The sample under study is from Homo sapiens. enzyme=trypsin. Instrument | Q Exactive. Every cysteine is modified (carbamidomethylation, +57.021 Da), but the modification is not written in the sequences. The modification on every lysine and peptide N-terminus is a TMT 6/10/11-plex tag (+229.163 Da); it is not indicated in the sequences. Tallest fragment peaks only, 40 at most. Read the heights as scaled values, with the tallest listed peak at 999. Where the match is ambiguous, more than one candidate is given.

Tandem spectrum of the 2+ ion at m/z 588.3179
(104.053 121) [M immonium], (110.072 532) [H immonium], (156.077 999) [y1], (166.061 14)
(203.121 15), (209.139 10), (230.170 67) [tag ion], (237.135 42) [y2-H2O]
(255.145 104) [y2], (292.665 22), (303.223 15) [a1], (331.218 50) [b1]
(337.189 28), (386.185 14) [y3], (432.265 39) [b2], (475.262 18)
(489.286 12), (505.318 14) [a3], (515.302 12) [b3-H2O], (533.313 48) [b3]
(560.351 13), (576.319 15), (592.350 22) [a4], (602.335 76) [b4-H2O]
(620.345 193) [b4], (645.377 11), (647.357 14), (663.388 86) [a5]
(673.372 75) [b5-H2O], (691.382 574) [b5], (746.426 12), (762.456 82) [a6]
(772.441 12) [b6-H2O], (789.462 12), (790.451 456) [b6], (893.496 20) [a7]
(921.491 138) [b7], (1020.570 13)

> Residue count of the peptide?
Its length is 9 residues.

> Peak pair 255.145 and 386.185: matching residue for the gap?
The residue matching the gap of 131.040 is methionine (M), residue mass 131.040.

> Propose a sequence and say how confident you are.
TTTSAVMVH
Certainty: confident

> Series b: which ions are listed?
b1, b2, b3, b4, b5, b6 and b7.

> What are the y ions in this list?
y1, y2 and y3.